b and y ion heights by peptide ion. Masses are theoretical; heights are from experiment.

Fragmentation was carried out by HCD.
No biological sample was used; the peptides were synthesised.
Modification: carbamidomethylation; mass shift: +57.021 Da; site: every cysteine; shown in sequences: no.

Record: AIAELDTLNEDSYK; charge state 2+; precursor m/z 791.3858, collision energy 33
147.11 ... 9.1 y1; 185.13 ... 100.0 b2; 256.17 ... 55.2 b3; 310.18 ... 9.8 y2;
385.21 ... 36.7 b4; 397.21 ... 25.8 y3; 485.23 ... 1.2 y8++; 498.29 ... 3.8 b5;
512.24 ... 30.3 y4; 599.29 ... 1.0 y10++; 613.32 ... 1.5 b6; 641.28 ... 20.9 y5;
714.37 ... 3.1 b7; 755.32 ... 48.5 y6; 868.40 ... 28.9 y7; 969.45 ... 45.7 y8;
1084.48 ... 70.6 y9; 1197.56 ... 48.8 y10; 1326.61 ... 18.6 y11; 1397.64 ... 38.5 y12

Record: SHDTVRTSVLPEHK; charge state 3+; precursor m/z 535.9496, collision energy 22
147.11 ... 14.2 y1; 225.10 ... 44.6 b2; 284.17 ... 22.7 y2; 510.27 ... 13.2 y4;
548.79 ... 17.7 b10++; 633.86 ... 5.0 y11++; 661.84 ... 43.7 b12++; 691.38 ... 100.0 y12++;
730.37 ... 7.5 b13++

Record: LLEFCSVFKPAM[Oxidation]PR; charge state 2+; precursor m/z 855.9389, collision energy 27
175.12 ... 2.8 y1; 227.18 ... 28.0 b2; 272.17 ... 13.8 y2; 356.22 ... 27.9 b3;
419.21 ... 3.7 y3; 490.24 ... 1.8 y4; 503.29 ... 8.9 b4; 524.78 ... 3.8 y9++;
587.30 ... 100.0 y5; 604.80 ... 12.7 y10++; 646.84 ... 6.2 b11++; 663.32 ... 6.9 b5;
678.33 ... 40.1 y11++; 715.39 ... 31.2 y6; 742.85 ... 42.3 y12++; 750.35 ... 5.6 b6;
799.40 ... 13.0 y13++; 849.42 ... 13.1 b7; 862.46 ... 63.0 y7; 961.53 ... 16.7 y8;
996.49 ... 6.0 b8; 1048.56 ... 23.5 y9; 1124.58 ... 3.3 b9; 1208.59 ... 20.3 y10;
1221.63 ... 1.4 b10; 1292.67 ... 4.4 b11; 1355.66 ... 6.9 y11; 1439.71 ... 2.6 b12;
1484.70 ... 5.1 y12

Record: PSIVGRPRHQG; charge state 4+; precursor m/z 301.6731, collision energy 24
185.09 ... 4.2 b2; 334.20 ... 17.9 b9+++; 369.54 ... 2.7 y10+++; 404.22 ... 18.6 y7++;
432.26 ... 9.0 b8++; 453.75 ... 100.0 y8++; 510.30 ... 7.1 y9++; 594.31 ... 5.3 y5

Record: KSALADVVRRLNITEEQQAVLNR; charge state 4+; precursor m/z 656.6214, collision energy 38
175.12 ... 54.2 y1; 216.13 ... 4.1 b2; 289.16 ... 10.6 y2; 402.25 ... 43.4 y3;
501.31 ... 40.1 y4; 572.35 ... 55.5 y5; 586.32 ... 4.7 b6; 599.34 ... 3.5 b16+++;
642.03 ... 5.9 b17+++; 680.06 ... 24.6 y17+++; 700.41 ... 24.8 y6; 742.08 ... 4.8 y19+++;
779.77 ... 5.7 y20+++; 803.45 ... 27.2 y21+++; 828.47 ... 11.1 y7; 832.46 ... 100.0 y22+++;
833.98 ... 8.7 b15++; 898.50 ... 34.6 b16++; 957.51 ... 9.4 y8; 962.53 ... 22.8 b17++;
1026.56 ... 4.3 b18++; 1086.55 ... 3.5 y9

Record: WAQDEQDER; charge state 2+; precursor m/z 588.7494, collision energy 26
175.12 ... 9.3 y1; 258.12 ... 48.3 b2; 304.16 ... 40.3 y2; 386.18 ... 14.7 b3;
419.19 ... 17.7 y3; 460.19 ... 24.4 y7++; 495.71 ... 3.8 y8++; 501.21 ... 6.4 b4;
547.25 ... 26.1 y4; 630.25 ... 3.1 b5; 676.29 ... 24.9 y5; 758.31 ... 1.2 b6;
791.32 ... 69.4 y6; 873.34 ... 6.5 b7; 919.38 ... 100.0 y7; 990.41 ... 60.7 y8;
1002.38 ... 0.6 b8

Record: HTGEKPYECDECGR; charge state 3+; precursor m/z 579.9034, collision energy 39
175.12 ... 31.2 y1; 232.14 ... 10.5 y2; 239.11 ... 46.2 b2; 325.67 ... 13.8 b6++;
392.17 ... 27.0 y3; 425.18 ... 18.8 b4; 521.21 ... 40.2 y4; 553.27 ... 20.5 b5;
593.22 ... 15.1 y9++; 636.24 ... 39.4 y5; 796.27 ... 64.6 y6; 925.31 ... 65.8 y7;
1088.38 ... 40.1 y8; 1185.43 ... 100.0 y9

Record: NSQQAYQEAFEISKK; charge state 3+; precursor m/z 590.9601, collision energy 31
147.11 ... 100.0 y1; 202.08 ... 44.8 b2; 275.21 ... 24.4 y2; 330.14 ... 22.4 b3;
411.74 ... 24.4 y7++; 529.24 ... 24.1 b5; 621.82 ... 34.4 y10++; 657.34 ... 60.0 y11++;
721.37 ... 65.3 y12++; 751.43 ... 56.3 y6; 785.40 ... 42.9 y13++; 822.47 ... 52.3 y7;
951.51 ... 55.9 y8

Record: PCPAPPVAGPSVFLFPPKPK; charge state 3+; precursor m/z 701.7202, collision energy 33
147.11 ... 24.4 y1; 244.17 ... 30.2 y2; 258.09 ... 64.9 b2; 283.69 ... 8.7 y5++;
426.18 ... 32.3 b4; 469.31 ... 7.6 y4; 523.23 ... 21.4 b5; 566.37 ... 100.0 y5;
628.87 ... 9.8 y11++; 657.38 ... 4.7 y12++; 692.90 ... 6.6 y13++; 713.43 ... 36.5 y6;
719.35 ... 24.2 b7; 790.39 ... 20.3 b8; 790.96 ... 8.6 y15++; 826.52 ... 19.6 y7;
839.49 ... 97.7 y16++; 847.41 ... 22.7 b9; 923.53 ... 11.6 y18++; 973.59 ... 30.2 y8;
1072.66 ... 6.3 y9; 1130.57 ... 5.3 b12; 1313.76 ... 10.6 y12; 1384.80 ... 10.0 y13

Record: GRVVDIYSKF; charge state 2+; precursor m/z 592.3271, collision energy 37
166.09 ... 3.9 y1; 214.13 ... 4.9 b2; 294.18 ... 13.3 y2; 313.20 ... 1.8 b3;
381.21 ... 5.5 y3; 412.27 ... 3.2 b4; 527.29 ... 100.0 b5; 544.28 ... 1.0 y4;
640.38 ... 46.2 b6; 803.44 ... 31.1 b7; 890.47 ... 18.0 b8; 1018.57 ... 4.1 b9

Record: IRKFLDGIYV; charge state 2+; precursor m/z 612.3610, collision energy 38
118.09 ... 10.2 y1; 270.19 ... 9.0 b2; 281.15 ... 69.6 y2; 387.24 ... 3.6 b6++;
398.29 ... 5.5 b3; 415.75 ... 3.8 b7++; 472.29 ... 2.4 b8++; 545.36 ... 6.9 b4;
658.44 ... 17.5 b5; 773.47 ... 63.2 b6; 830.49 ... 100.0 b7; 943.57 ... 36.7 b8;
1106.64 ... 3.8 b9